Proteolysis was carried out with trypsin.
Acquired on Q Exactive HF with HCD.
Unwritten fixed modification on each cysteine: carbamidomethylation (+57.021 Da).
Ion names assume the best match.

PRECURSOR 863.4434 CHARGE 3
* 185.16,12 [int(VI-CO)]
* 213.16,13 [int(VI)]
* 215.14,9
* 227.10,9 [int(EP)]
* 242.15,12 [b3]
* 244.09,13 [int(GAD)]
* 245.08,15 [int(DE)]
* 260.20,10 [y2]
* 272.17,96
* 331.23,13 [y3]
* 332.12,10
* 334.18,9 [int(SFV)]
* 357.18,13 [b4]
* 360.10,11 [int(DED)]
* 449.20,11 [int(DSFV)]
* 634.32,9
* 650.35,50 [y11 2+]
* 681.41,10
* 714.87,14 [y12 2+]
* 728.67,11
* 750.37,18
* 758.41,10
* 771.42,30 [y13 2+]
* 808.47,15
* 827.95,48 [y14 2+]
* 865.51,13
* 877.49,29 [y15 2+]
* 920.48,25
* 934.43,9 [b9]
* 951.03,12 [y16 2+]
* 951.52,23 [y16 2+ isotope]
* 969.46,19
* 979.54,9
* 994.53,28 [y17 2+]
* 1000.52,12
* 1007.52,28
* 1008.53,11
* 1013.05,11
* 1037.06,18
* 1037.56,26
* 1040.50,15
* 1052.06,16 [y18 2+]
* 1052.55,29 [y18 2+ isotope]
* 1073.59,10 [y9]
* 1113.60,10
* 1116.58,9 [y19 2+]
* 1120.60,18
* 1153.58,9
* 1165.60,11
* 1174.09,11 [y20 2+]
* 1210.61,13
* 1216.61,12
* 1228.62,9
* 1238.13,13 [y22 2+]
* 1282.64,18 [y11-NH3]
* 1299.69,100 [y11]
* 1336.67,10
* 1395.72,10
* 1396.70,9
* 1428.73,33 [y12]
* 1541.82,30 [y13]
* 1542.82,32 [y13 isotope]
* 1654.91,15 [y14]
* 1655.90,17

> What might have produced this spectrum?
LGADEDSFVILEPETNRELEALK
Est. probability: 99%

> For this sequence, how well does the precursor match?
The theoretical m/z is 863.4412, which gives an error of +2.6 ppm.

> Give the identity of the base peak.
m/z 1299.69 is assigned as y11, that is, the last 11 residues (PETNRELEALK), charge 1+.

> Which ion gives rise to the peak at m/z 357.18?
m/z: 357.18 | Ion: b4 | Description: the first 4 residues (LGAD), charge 1+